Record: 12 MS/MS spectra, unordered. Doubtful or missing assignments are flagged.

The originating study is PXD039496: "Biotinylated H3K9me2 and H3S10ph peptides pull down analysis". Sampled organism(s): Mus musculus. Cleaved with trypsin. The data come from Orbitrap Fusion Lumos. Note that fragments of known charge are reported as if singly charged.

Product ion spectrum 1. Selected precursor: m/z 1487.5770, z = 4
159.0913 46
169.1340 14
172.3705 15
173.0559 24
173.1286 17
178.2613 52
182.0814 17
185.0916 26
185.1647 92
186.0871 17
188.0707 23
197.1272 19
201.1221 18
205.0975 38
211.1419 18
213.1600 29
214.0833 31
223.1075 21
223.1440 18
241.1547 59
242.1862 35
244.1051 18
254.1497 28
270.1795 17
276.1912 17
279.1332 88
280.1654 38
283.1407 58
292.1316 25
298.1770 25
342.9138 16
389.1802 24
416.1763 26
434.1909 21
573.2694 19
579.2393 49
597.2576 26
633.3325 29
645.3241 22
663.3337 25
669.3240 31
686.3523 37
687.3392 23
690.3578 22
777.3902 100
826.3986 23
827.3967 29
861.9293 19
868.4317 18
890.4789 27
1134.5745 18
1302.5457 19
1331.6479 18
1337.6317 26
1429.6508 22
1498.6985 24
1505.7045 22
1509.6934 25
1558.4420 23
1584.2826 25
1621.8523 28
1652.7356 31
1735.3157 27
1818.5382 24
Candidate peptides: unidentified

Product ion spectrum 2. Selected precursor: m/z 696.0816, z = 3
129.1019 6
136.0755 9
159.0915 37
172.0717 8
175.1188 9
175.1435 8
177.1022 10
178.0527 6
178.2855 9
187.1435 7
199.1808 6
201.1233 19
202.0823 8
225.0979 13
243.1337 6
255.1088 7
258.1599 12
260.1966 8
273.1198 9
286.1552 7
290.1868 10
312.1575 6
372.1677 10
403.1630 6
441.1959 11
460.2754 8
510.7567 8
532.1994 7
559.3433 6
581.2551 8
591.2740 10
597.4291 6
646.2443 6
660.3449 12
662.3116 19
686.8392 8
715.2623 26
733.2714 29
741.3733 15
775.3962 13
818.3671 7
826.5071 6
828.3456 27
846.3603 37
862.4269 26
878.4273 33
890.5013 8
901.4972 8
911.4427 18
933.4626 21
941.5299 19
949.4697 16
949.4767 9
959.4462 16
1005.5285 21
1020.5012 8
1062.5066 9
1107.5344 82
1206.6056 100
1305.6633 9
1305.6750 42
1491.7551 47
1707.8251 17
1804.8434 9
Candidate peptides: none found

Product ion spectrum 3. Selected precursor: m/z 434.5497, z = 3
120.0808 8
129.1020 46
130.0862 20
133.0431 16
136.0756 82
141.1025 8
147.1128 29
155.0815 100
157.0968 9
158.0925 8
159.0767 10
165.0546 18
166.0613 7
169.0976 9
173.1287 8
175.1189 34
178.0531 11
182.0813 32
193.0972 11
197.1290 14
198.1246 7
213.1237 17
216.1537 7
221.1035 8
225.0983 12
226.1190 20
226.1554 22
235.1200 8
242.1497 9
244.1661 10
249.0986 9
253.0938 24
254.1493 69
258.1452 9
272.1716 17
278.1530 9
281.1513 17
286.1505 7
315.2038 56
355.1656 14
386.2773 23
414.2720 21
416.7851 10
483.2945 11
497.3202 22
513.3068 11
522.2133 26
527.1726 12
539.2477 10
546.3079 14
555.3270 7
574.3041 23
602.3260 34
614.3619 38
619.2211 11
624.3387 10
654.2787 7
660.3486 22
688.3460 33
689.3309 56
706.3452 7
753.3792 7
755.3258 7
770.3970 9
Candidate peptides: not identified

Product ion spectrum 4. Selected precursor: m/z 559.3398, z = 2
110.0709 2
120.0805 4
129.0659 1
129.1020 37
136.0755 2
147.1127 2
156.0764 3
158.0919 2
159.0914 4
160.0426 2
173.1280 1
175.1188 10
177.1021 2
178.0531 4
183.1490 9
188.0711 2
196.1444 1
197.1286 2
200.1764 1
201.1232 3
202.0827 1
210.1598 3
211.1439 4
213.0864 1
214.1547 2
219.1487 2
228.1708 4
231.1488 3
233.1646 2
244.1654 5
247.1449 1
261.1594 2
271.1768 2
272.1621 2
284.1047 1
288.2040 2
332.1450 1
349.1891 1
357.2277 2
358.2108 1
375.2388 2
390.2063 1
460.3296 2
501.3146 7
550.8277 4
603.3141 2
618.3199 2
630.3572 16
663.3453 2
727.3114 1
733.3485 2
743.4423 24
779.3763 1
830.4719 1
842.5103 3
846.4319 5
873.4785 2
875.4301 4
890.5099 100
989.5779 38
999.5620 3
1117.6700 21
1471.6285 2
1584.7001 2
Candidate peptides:
* KVAVTMLTVR - moderate
Marked peaks:
y8: 890.51
y9: 989.58
b7: 743.44
parent: 1117.67
b6: 630.36
y1: 175.12
parent-17^2: 550.83
b2: 228.17
b2-17: 211.14
b2-18: 210.16
int. VT: 201.12
y8-17: 873.48
y3: 375.24
y1-17: 158.09
int. AVT: 272.16
y3-18: 357.23
a2: 200.18
y3-17: 358.21
int. VT-28: 173.13

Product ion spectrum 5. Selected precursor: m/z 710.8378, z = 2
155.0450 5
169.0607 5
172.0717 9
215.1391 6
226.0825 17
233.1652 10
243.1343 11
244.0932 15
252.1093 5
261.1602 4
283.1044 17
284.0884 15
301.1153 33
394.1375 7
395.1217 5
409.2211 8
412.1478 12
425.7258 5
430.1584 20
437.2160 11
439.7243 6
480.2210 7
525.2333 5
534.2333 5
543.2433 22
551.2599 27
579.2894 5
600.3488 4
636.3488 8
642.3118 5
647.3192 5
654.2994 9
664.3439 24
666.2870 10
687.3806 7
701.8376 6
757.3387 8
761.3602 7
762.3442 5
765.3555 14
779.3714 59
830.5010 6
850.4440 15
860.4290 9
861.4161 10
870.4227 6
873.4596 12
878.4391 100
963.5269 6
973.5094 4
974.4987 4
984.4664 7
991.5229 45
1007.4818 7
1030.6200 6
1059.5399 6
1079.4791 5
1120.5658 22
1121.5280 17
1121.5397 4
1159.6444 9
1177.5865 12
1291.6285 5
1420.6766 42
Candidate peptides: no reliable match

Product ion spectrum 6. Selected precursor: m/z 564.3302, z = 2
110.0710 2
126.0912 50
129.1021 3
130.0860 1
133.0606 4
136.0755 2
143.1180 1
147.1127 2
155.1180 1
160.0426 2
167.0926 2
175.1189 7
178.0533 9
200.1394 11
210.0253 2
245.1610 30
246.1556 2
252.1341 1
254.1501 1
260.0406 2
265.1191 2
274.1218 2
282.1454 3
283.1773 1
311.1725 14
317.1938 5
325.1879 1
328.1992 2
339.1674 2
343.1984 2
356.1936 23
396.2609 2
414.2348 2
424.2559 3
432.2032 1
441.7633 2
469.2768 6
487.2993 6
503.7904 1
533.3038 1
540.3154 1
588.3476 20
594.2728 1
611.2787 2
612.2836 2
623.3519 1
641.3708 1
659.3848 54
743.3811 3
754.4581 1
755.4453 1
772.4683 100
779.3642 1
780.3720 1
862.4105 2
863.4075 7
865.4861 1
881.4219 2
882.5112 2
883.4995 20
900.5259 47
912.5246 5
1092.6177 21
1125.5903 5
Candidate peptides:
* VQQLERQVK - moderate
Marked peaks:
y6: 772.47
y5: 659.38
y7: 900.53
b3: 356.19
y7-17: 883.50
a2: 200.14
b4: 469.28
y1-18: 129.10
y7-18: 882.51
y7-18^2: 441.76
b3-17: 339.17
a3: 328.20
y1: 147.11
y6-17: 755.45
y5-18: 641.37
y1-17: 130.09
y6-18: 754.46

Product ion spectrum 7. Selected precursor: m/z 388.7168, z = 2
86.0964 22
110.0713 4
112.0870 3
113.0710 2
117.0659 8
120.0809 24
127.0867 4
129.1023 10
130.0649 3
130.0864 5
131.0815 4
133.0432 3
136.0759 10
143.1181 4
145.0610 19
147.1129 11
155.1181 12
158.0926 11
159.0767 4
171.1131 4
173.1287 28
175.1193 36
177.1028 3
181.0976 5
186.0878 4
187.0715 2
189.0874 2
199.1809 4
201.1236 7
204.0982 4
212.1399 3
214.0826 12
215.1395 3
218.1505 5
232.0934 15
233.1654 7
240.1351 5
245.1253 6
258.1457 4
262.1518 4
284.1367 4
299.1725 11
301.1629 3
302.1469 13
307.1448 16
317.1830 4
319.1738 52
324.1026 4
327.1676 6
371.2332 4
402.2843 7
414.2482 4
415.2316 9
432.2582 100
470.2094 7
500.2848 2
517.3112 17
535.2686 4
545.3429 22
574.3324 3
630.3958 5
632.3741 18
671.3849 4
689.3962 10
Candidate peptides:
* SGSIIGSR - very high
Modified residues: none; Elemental formula: C31H57N11O12; Explained intensity: 67%; Order not shown by the fragments: none
Marked peaks:
y4: 432.26
y3: 319.17
y1: 175.12
int. SI-28: 173.13
y5: 545.34
imm. L/I: 86.10
b2: 145.06
y6: 632.37
b3: 232.09
y3-17: 302.15
b3-18: 214.08
y1-17: 158.09
y7: 689.40
y4-17: 415.23
a2: 117.07
int. SI: 201.12
b4-18: 327.17
y2-17: 245.13
int. GSI-18: 240.14
int. IG: 171.11
int. GSI: 258.15
y2: 262.15
int. GSII: 371.23
y7-18: 671.38
y4-18: 414.25
a3: 204.10
int. IG-28: 143.12
y3-18: 301.16
imm. R-17: 112.09

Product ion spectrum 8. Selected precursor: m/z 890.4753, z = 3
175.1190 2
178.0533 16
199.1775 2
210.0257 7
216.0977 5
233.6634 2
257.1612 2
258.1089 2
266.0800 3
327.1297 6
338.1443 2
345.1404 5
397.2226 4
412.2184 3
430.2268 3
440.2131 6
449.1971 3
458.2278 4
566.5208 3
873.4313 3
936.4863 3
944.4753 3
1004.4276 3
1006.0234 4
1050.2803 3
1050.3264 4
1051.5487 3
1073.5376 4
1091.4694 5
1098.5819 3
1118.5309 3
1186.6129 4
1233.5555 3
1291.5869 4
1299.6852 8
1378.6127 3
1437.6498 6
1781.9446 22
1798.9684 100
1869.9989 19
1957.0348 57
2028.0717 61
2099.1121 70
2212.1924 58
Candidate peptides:
* GAESILAASAPPQHQERPGAVAIGSVR - high
Modified residues: none; Elemental formula: C114H189N37O37; Explained intensity: 79%; Order not shown by the fragments: G1-E3, P11-V26
Marked peaks:
y17: 1798.97
y21: 2099.11
y20: 2028.07
y22: 2212.19
y19: 1957.03
y17-17: 1781.94
y18: 1870.00
b4-18: 327.13
b5-18: 440.21
b4: 345.14
y20-17^2: 1006.02
b5: 458.23
a5: 430.23
b3: 258.11
y2-17: 257.16
y1: 175.12

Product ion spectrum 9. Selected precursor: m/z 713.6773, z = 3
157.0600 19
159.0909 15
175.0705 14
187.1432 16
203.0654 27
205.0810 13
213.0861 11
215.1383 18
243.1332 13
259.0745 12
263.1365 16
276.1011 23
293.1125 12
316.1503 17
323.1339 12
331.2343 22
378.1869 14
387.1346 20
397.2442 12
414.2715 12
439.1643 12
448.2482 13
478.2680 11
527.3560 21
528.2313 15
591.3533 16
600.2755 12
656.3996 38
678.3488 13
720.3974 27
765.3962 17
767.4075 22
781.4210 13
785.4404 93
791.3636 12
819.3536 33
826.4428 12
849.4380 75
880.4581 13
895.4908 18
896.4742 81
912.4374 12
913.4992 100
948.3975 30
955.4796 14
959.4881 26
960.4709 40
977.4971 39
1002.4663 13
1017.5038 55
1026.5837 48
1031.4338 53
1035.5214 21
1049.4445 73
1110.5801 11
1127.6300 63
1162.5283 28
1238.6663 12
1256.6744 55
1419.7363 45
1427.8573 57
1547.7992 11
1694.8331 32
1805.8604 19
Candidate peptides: unidentified

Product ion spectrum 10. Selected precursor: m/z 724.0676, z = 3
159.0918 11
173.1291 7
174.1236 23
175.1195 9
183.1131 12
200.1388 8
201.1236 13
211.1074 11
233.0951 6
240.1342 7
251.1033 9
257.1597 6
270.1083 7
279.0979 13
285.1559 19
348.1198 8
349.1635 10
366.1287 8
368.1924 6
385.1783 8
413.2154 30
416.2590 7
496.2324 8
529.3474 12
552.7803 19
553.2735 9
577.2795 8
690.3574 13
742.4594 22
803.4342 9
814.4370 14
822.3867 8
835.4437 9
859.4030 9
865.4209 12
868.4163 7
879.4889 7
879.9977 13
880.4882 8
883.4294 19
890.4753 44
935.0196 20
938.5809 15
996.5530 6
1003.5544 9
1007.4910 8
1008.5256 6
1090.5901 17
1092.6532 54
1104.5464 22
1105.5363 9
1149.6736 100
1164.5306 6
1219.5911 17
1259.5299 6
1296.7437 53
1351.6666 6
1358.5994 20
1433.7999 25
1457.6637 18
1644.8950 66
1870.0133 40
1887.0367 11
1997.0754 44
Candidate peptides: none found

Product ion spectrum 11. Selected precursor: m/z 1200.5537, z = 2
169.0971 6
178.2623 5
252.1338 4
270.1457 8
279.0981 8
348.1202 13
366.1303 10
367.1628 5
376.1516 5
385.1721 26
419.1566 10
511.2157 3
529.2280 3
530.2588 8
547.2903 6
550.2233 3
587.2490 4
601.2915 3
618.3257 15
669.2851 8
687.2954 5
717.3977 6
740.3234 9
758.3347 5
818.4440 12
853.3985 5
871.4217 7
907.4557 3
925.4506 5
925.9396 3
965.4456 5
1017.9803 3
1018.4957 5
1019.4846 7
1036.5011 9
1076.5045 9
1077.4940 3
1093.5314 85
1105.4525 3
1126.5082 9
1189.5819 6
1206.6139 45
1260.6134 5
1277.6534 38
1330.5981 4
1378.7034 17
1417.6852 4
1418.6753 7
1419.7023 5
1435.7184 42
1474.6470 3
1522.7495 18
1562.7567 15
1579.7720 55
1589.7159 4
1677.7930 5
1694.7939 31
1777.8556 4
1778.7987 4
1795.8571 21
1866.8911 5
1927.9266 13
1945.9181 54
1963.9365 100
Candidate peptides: unknown

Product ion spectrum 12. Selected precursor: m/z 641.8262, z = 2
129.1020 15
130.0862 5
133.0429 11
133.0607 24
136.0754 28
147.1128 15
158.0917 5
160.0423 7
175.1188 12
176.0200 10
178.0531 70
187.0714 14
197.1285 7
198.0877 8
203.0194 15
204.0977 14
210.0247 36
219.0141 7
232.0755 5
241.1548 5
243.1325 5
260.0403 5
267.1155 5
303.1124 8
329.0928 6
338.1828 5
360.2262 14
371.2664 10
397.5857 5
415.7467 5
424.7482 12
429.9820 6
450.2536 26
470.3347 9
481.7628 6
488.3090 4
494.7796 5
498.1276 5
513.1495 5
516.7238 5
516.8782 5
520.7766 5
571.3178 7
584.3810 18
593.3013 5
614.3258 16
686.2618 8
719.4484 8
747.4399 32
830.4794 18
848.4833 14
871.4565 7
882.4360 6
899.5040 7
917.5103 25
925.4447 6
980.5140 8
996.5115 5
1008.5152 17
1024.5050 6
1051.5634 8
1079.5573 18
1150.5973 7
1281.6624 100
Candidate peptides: unidentified